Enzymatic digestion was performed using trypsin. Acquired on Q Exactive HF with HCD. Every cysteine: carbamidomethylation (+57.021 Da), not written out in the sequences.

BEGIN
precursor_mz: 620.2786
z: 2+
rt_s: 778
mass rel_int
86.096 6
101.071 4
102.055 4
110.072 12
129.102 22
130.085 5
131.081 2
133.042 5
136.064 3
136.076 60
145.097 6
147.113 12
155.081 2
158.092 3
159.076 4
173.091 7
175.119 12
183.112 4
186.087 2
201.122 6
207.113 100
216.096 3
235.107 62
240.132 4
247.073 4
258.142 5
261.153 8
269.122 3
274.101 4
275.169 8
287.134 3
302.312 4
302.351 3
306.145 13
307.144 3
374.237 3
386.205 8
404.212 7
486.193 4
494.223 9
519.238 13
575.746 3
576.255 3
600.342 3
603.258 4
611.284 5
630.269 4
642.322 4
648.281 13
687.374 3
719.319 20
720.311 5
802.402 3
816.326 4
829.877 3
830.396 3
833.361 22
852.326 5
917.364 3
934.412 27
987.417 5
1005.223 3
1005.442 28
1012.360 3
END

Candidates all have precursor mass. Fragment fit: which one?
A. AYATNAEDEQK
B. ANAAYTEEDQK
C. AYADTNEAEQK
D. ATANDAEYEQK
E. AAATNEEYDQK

A

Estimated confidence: firm
Explained peaks: immonium Q (101.071) | immonium E (102.055) | y1-H2O (129.102) | y1-NH3 (130.085) | immonium Y (136.076) | int(AT-CO) (145.097) | y1 (147.113) | int(AT-H2O) (155.081) | int(NA-CO) (158.092) | int(AT) (173.091) | int(NA) (186.087) | a2 (207.113) | int(TN) (216.096) | b2 (235.107) | y2-NH3 (258.142) | int(ATN-H2O) (269.122) | y2 (275.169) | int(ATN) (287.134) | b3 (306.145) | y3-H2O (386.205) | y3 (404.212) | y9-H2O²⁺ (494.223) | y4 (519.238) | y10-H2O²⁺ (575.746) | y10-NH3²⁺ (576.255) | y5-H2O (630.269) | y5 (648.281) | y6 (719.319) | y7-NH3 (816.326) | y7 (833.361) | y8 (934.412) | y9 (1005.442)